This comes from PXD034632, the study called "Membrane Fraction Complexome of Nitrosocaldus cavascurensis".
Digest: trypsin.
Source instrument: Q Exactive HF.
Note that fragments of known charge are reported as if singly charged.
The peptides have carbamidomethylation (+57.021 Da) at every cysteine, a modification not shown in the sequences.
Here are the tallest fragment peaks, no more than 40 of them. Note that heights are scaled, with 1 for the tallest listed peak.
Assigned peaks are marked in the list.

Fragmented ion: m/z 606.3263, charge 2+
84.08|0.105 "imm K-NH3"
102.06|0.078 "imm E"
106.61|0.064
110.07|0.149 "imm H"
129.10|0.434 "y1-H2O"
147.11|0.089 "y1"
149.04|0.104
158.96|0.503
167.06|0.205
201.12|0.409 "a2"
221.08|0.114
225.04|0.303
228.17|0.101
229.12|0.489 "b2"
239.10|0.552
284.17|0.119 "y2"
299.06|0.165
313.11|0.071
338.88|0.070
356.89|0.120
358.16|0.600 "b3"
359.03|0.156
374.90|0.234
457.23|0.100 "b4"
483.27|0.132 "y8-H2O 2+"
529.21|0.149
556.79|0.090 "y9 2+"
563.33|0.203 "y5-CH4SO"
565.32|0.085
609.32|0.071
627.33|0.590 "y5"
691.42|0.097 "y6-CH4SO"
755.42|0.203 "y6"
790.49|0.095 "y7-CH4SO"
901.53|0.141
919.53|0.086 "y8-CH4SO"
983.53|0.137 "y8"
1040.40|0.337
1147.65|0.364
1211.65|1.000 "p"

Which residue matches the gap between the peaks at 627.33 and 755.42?
The gap comes to 128.09. The residue that fits is lysine (K), residue mass 128.09.

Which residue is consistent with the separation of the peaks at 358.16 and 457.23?
The peaks are 99.07 apart, matching valine (V) with residue mass 99.07.

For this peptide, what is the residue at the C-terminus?
Residue: lysine (K).

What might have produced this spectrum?
- VEEVKPVM(ox)HK | 0.99